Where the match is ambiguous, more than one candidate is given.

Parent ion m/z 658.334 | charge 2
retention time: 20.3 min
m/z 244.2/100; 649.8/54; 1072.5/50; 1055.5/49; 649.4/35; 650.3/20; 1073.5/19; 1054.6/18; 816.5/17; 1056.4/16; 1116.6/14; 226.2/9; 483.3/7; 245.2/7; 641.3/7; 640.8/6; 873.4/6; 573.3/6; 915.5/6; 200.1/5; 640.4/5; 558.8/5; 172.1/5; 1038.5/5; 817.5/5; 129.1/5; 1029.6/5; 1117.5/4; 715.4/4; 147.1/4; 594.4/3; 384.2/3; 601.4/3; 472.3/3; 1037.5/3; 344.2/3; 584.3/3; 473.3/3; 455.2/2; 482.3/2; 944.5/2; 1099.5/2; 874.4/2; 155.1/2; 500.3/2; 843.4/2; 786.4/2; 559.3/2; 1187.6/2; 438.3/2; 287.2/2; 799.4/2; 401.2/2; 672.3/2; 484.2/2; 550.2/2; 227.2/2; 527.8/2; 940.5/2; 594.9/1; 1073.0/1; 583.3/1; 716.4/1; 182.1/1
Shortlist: {"QASNVTNKNDPK": "99%"}
PTMs: none; Calculated mass: 1314.6528 Da; Explained intensity: 69%
Labelled peaks: 129.1 y1-H2O, 147.1 y1, 172.1 a2, 182.1 b2-H2O, 200.1 b2, 226.2 y2-H2O, 244.2 y2, 287.2 b3, 384.2 b4-NH3, 401.2 b4, 455.2 y4-H2O, 472.3 a5, 482.3 b5-H2O, 483.3 b5-NH3, 484.2 b5-NH3 iso1, 500.3 b5, 558.8 y10^2, 573.3 a6, 594.4 y11^2, 649.4 prec-H2O^2, 816.5 y7, 817.5 y7 iso1, 843.4 b8, 915.5 y8, 940.5 b9-NH3, 1029.6 y9, 1054.6 b10-H2O, 1055.5 b10-NH3, 1056.4 b10-NH3 iso1, 1072.5 b10, 1099.5 y10-NH3, 1116.6 y10, 1117.5 y10 iso1

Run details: The sample was obtained from Homo sapiens. Proteins were proteolysed with trypsin. MS instrument: Orbitrap Fusion Lumos | fragmentation: HCD. Fragment tolerance: 0.5 m/z.